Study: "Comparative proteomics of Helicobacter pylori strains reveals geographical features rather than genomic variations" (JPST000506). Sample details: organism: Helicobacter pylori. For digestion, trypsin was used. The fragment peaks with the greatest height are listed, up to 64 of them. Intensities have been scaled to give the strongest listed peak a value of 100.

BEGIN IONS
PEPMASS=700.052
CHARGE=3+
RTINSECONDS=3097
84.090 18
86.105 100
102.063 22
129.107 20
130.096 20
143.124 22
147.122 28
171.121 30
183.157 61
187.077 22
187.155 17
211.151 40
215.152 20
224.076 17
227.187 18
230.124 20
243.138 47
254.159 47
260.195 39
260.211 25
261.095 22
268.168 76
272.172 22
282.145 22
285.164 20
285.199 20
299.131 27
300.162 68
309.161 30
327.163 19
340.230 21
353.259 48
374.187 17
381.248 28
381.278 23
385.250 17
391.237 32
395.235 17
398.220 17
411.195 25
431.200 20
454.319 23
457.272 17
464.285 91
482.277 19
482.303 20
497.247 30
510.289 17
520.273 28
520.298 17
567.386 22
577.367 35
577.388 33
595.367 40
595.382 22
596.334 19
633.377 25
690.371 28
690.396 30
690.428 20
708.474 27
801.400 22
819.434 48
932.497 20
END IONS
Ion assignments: y(2) at 260.195 | y(3) at 391.237 | y(4) at 520.273 | y(5) at 633.377 | y(6) at 690.396 | y(7) at 819.434 | y(8) at 932.497 | b(2) at 211.151 | b(3) at 268.168 | b(4) at 381.248 | b(5) at 482.303 | b(6) at 595.382 | b(7) at 708.474 | y(7)-H2O at 801.400 | b(5)-H2O at 464.285 | b(6)-H2O at 577.367 | b(7)-H2O at 690.428 | a(2) at 183.157 | a(4) at 353.259 | a(6) at 567.386 | internal GLE-H2O at 282.145 | internal GLE at 300.162 | internal LGIT at 385.250 | internal GLEM at 431.200 | internal TLLE at 457.272
Rank 1: PLGITLLEASNGLEGLEMLK
Estimated confidence: almost certain
Molecular formula: C93H160N22O30S | Monoisotopic mass: 2097.1391 Da | Share of listed intensity explained: 47% | Order taken from the database: P1-L2, E8-G12, L19-K20